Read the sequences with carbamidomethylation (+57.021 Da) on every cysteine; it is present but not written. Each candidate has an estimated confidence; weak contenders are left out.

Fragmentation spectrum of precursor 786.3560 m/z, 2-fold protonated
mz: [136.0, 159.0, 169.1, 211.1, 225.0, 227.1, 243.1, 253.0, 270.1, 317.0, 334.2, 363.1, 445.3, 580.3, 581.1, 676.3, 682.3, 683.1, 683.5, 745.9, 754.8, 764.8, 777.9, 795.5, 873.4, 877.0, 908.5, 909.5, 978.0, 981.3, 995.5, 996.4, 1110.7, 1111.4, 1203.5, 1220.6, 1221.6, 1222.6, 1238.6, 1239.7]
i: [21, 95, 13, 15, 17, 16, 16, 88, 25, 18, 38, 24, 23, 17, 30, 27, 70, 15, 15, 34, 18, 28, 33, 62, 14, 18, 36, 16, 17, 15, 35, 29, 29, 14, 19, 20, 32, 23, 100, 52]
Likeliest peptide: WM[Oxidation]QDSLITW[Dioxidation]ESK, probability 90%
PTMs: oxidation on M2 and dioxidation on W9; Formula: C69H102N16O24S; Theoretical neutral mass: 1570.6974 Da; Precursor error: +0.1 ppm; Bond coverage: 8 of 11; Measured neutral mass: 1570.697 Da; Residues the ladder does not order: W1-M2, E10-K12
Peak labels: 334.2 [b2]; 363.1 [y3]; 445.3 [b3-NH3]; 581.1 [y4]; 682.3 [y5]; 795.5 [y6]; 873.4 [b7-NH3]; 908.5 [y7]; 909.5 [y7 13C]; 995.5 [y8]; 1110.7 [y9]; 1220.6 [y10-H2O]; 1221.6 [y10-NH3]; 1222.6 [y10-NH3 13C]; 1238.6 [y10]; 1239.7 [y10 13C]

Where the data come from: The material is from Arabidopsis thaliana. The sample: material: seedlings (2-week-old); extract: anti-GFP immunoprecipitate. The proteins had been digested by trypsin. The mass spectrometer used for acquisition was Orbitrap Fusion. Fragment m/z values are accurate only to about 0.5.